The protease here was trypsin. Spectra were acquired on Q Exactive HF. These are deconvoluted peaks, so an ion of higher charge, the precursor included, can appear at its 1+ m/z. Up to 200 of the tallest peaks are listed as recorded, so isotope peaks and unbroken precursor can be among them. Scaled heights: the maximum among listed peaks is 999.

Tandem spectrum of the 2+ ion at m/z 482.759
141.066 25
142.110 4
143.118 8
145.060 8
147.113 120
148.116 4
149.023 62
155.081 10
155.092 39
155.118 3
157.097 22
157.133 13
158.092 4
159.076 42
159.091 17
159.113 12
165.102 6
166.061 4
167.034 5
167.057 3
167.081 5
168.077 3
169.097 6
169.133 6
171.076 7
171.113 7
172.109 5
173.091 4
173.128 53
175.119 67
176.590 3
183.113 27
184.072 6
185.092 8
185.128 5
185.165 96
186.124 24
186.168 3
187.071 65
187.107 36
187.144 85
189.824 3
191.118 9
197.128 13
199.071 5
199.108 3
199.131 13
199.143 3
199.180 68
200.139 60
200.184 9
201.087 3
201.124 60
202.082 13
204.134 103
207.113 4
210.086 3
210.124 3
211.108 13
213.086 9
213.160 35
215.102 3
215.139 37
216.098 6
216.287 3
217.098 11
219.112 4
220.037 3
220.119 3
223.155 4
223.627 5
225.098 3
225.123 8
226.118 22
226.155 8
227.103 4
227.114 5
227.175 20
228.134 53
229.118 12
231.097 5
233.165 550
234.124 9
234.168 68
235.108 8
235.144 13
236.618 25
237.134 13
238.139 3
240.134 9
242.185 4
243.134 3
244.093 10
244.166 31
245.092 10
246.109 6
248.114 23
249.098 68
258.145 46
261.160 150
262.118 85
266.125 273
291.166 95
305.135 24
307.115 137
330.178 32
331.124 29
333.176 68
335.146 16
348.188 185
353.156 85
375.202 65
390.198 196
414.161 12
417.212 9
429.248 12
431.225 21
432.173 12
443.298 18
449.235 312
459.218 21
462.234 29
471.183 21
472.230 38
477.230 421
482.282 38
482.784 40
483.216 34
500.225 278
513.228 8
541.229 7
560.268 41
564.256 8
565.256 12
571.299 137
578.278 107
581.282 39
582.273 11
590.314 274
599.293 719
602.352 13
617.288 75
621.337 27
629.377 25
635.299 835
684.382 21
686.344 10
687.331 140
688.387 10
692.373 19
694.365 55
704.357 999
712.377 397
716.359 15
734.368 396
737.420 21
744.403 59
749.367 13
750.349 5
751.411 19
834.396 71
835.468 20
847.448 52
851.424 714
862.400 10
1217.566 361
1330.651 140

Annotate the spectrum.
- y1 +K, 147.113
- y3 +GE, 333.176
- y4 +G, 390.198
- y5 +S, 477.230
- y6 +L, 590.314
- y7 +N, 704.357
- y8 +F, 851.424
- b2 +IF, 261.160
- b3 +N, 375.202
- y2-H2O, 258.145
- y5-H2O, 459.218
- y7-H2O, 686.344
- y7-NH3, 687.331
- y8-NH3, 834.396
- y8-H2O++, 417.212
- a2, 233.165
- int(SGG-H2O), 184.072
- int(SGG), 202.082
- int(GGE), 244.093
- int(SGGE), 331.124
- int(FNLS), 462.234
- y1 M+1, 148.116
- a2 M+1, 234.168

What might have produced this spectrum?
IFNLSGGEK [secure]